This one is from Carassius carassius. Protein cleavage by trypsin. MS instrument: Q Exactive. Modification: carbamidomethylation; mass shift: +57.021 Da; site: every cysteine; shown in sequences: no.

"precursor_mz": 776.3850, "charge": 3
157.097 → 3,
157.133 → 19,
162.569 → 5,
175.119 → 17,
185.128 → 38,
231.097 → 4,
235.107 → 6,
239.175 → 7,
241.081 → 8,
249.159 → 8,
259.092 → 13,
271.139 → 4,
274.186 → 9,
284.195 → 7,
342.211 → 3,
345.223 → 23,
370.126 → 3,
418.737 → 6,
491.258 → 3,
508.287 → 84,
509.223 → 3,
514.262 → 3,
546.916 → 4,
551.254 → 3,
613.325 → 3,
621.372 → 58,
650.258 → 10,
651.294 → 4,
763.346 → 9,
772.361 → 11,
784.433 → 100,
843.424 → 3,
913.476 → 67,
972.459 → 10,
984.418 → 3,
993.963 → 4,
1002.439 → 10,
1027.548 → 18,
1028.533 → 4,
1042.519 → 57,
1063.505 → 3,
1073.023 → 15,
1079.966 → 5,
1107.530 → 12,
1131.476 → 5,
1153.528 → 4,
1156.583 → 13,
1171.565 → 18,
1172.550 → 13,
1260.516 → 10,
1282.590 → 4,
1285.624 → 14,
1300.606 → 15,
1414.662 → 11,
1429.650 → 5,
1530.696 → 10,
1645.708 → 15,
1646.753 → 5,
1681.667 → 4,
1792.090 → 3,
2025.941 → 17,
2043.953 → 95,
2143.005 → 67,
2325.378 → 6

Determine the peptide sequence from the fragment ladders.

The precursor's neutral mass is 2326.133 Da, given m/z 776.3850 and charge 3+.

y series from the C-terminal end, starting value H2O + H+ (19.018):
y1 175.119: +156.101 = R
y2 274.186: +99.067 = V
y3 345.223: +71.037 = A
y4 508.287: +163.064 = Y
y5 621.372: +113.085 = L/I
y6 784.433: +163.061 = Y
y7 913.476: +129.043 = E
y8 1042.519: +129.043 = E
y9 1171.565: +129.046 = E
y10 1300.606: +129.041 = E
y11 1429.650: +129.044 = E
y12 1530.696: +101.046 = T
y13 1645.708: +115.012 = D
y? 2043.953: +398.245 = residues not identified by this step
y? 2143.005: +99.052 = V
Between the last y ion and the whole peptide (MH+): 184.14 = a gap (could be A + L/I, in either order)

b ions in order from the N-terminus, measured from a proton (1.007):
b2 185.128: +184.121 = a gap (could be A + L/I, in either order)
b3 284.195: +99.067 = V
b? 1027.548: +743.353 = residues not identified by this step
b? 1156.583: +129.035 = E
b? 1285.624: +129.041 = E
b? 1414.662: +129.038 = E

Together the steps give [184.121 Da]V[398.245 Da]DTEEEEEYLYAVR, with each open stretch written as its mass. Each L may be isoleucine.

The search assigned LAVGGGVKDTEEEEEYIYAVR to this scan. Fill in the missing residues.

- LA: calculated 184.121, observed 184.121
- GGGVK: calculated 398.228, observed 398.245
The peptide's calculated mass is 2326.133 Da.

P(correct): 99%
Matched peaks: 157.097 int(VG), 157.133 a2, 175.119 y1, 185.128 b2, 231.097 int(TE), 235.107 int(YA), 241.081 int(EE-H2O), 259.092 int(EE), 271.139 int(VGGG), 274.186 y2, 284.195 b3, 342.211 int(GGVK), 345.223 y3, 491.258 y4-NH3, 508.287 y4, 621.372 y5, 763.346 b15-H2O²⁺, 772.361 b15²⁺, 784.433 y6, 913.476 y7, 993.963 y17²⁺, 1027.548 b11, 1042.519 y8, 1063.505 y19-NH3²⁺, 1107.530 y20²⁺, 1156.583 b12, 1171.565 y9, 1282.590 y10-H2O, 1285.624 b13, 1300.606 y10, 1414.662 b14, 1429.650 y11, 1530.696 y12, 1645.708 y13, 2025.941 y18-H2O, 2043.953 y18, 2143.005 y19